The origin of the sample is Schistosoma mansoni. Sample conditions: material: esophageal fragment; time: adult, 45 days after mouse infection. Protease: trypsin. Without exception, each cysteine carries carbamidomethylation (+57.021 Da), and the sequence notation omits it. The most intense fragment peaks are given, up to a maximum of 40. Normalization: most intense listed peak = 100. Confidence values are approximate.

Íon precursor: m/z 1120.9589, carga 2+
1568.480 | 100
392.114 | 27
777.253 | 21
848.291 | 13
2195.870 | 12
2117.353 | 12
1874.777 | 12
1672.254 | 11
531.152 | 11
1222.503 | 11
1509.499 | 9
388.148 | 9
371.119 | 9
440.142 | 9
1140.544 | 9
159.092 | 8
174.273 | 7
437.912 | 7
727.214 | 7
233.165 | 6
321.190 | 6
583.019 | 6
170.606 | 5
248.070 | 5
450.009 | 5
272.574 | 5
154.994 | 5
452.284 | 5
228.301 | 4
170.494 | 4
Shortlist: {"[-17.0265]-QSGDCYTALKDWCSCFIF": "60%"}
Annotated peaks: {"immonium W": 159.092, "b4": 371.119, "b5": 531.152, "b7-18": 777.253, "b8-18": 848.291, "b11": 1222.503}